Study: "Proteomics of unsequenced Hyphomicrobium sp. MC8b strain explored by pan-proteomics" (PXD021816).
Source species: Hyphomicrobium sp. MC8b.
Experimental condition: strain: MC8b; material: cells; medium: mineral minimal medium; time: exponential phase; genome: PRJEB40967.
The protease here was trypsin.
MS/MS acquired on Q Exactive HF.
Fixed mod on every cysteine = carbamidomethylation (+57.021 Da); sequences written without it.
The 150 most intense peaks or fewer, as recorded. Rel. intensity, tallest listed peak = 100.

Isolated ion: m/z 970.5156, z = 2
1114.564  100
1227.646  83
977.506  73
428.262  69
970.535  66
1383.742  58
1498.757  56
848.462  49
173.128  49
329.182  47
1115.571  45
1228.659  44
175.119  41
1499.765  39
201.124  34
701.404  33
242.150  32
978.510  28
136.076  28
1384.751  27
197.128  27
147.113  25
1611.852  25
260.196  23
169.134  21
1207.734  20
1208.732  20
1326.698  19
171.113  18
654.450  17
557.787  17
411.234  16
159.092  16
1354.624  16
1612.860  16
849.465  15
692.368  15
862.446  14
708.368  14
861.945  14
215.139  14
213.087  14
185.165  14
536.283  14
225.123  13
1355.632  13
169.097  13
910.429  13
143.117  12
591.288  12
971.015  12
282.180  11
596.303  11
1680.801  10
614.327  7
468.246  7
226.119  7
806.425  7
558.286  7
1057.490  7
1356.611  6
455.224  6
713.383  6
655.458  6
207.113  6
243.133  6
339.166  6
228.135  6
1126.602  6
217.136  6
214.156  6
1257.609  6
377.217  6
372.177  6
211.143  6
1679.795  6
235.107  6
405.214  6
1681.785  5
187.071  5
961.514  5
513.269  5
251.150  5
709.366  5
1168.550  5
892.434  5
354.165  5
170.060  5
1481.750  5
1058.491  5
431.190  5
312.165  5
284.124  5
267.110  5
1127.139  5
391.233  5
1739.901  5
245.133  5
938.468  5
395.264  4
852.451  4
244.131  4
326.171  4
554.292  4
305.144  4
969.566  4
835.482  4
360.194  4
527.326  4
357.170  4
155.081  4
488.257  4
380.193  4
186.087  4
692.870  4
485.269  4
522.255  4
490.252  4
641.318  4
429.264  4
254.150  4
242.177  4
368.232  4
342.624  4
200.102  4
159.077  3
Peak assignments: 175.12 y1, 428.26 y4, 527.33 y5, 701.40 y7, 848.46 y8, 977.51 y9, 1114.56 y10, 557.79 y10^2+, 1227.65 y11, 614.33 y11^2+, 1326.70 y12, 1383.74 y13, 692.37 y13^2+, 1498.76 y14, 1611.85 y15, 806.43 y15^2+, 1739.90 y16, 201.12 b2, 329.18 b3, 713.38 b7, 411.23 y4-17, 1481.75 y14-17, 861.95 y16-17^2+, 596.30 b6-18, 173.13 a2, 961.51 p-18^2+, 155.08 internal PG, 169.13 internal VP-28, 197.13 internal VP, 207.11 internal FS-28, 214.16 internal QI-28, 228.14 internal VQ, 235.11 internal FS, 242.15 internal QI, 251.15 internal LH, 254.15 internal VPG, 267.11 internal HE, 380.19 internal LHE, 429.26 y4 iso1, 558.29 y10^2+ iso1, 692.87 y13^2+ iso1, 849.47 y8 iso1, 862.45 y16-17^2+ iso1, 978.51 y9 iso1, 1115.57 y10 iso1, 1228.66 y11 iso1, 1384.75 y13 iso1, 1499.77 y14 iso1, 1612.86 y15 iso1
Suggested sequence: TVQIDGVLHEFSSVPGVR (confidence 99%)
Mods: none | Elemental formula: C86H138N24O27 | Mass error: +0.2 ppm | Explained intensity: 64% | Bond coverage: 13 of 17 | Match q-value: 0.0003